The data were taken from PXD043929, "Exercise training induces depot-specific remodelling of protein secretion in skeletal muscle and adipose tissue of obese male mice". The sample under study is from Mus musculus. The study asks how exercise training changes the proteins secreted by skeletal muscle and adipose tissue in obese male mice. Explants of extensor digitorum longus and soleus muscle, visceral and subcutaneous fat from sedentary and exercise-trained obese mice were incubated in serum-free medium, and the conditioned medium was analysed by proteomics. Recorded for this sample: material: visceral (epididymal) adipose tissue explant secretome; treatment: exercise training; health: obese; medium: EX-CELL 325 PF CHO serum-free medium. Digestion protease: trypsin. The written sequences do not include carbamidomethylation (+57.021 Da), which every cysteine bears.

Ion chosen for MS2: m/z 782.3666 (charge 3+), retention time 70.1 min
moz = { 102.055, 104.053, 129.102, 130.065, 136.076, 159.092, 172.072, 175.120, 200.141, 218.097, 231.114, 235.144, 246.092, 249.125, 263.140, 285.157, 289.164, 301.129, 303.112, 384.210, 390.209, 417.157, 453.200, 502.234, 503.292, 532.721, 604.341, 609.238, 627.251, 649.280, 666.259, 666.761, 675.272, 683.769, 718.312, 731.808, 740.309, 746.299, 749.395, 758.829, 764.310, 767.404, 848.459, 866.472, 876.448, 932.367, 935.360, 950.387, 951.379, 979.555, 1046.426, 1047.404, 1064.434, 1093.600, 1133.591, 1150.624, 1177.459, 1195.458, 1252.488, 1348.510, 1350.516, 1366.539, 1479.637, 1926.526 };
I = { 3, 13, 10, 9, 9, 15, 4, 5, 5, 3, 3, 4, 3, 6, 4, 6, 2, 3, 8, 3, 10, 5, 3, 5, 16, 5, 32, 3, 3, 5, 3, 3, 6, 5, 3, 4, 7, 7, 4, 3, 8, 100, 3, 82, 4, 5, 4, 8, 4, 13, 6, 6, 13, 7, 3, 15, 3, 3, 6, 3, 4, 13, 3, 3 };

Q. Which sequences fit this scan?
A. EFKDEDWNMGNIVYTLTNR
Chance of being right: 0.99

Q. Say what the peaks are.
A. 175.12 -> y1+, 289.16 -> y2+, 390.21 -> y3+, 503.29 -> y4+, 604.34 -> y5+, 767.40 -> y6+, 384.21 -> y6++, 866.47 -> y7+, 979.56 -> y8+, 1093.60 -> y9+, 1150.62 -> y10+, 649.28 -> b5+, 764.31 -> b6+, 950.39 -> b7+, 1064.43 -> b8+, 532.72 -> b8++, 1195.46 -> b9+, 1252.49 -> b10+, 1366.54 -> b11+, 683.77 -> b11++, 1479.64 -> b12+, 740.31 -> b12++, 749.40 -> y6-H2O+, 848.46 -> y7-H2O+, 1133.59 -> y10-NH3+, 502.23 -> b4-H2O+, 746.30 -> b6-H2O+, 932.37 -> b7-H2O+, 1046.43 -> b8-H2O+, 1047.40 -> b8-NH3+, 1177.46 -> b9-H2O+, 1348.51 -> b11-H2O+, 731.81 -> b12-NH3++, 102.06 -> a1+, 249.13 -> a2+, 172.07 -> internal-GN, 218.10 -> internal-NM-CO, 235.14 -> internal-VY-CO, 246.09 -> internal-NM, 263.14 -> internal-VY, 285.16 -> internal-GNI, 301.13 -> internal-WN, 303.11 -> internal-NMG, 417.16 -> internal-NMGN, 104.05 -> immonium M, 136.08 -> immonium Y, 159.09 -> immonium W

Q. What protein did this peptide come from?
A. 1,4-alpha-glucan-branching enzyme (Gbe1, Q9D6Y9), residues 449 to 467; number of other genes with the same peptide: 1.

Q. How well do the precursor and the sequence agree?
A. Referenced to the computed m/z of 782.3671, the error is -0.6 ppm.

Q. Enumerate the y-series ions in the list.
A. y1, y2, y3, y4, y5, y6, y7, y8, y9 and y10.

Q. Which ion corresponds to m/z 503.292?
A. The peak at m/z 503.292 is y4+: the last 4 residues (LTNR), charge 1+.